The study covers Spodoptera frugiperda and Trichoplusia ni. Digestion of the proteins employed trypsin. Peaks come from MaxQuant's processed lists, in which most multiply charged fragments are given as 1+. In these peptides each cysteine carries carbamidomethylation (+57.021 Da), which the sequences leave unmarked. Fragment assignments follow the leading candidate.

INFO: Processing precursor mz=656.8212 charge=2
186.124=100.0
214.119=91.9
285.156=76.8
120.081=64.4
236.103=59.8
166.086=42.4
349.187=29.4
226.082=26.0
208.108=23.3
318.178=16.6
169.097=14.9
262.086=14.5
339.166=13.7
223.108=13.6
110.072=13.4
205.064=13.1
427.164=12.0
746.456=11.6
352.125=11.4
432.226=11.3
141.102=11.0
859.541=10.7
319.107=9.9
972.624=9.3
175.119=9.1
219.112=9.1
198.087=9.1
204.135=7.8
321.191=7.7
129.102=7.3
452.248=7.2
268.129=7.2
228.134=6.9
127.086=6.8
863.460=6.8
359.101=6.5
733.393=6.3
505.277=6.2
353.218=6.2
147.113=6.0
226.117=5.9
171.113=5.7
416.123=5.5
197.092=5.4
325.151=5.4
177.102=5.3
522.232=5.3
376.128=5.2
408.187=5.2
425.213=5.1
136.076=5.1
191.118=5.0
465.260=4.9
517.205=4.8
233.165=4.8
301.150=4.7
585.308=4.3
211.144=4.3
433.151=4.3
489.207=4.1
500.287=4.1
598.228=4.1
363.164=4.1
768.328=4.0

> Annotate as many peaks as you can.
y1+ = 166.086 | y2+ = 223.108 | y4+ = 427.164 | y6+ = 598.228 | y8+ = 768.328 | b2+ = 214.119 | b3+ = 285.156 | b4+ = 432.226 | y4-CH4SO+ = 363.164 | b2-NH3+ = 197.092 | b3-NH3+ = 268.129 | b6-NH3+ = 585.308 | a2+ = 186.124 | int VA = 171.113 | int AF-CO = 191.118 | int M(+15.99)G = 205.064 | int AF = 219.112 | int GLG = 228.134 | int NM(+15.99) = 262.086 | int VAF = 318.178 | int GNM(+15.99) = 319.107 | int GNM(+15.99)G = 376.128 | immonium F = 120.081

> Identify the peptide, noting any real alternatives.
NVAFLGLGNM(+15.99)GGF
Match probability: 99%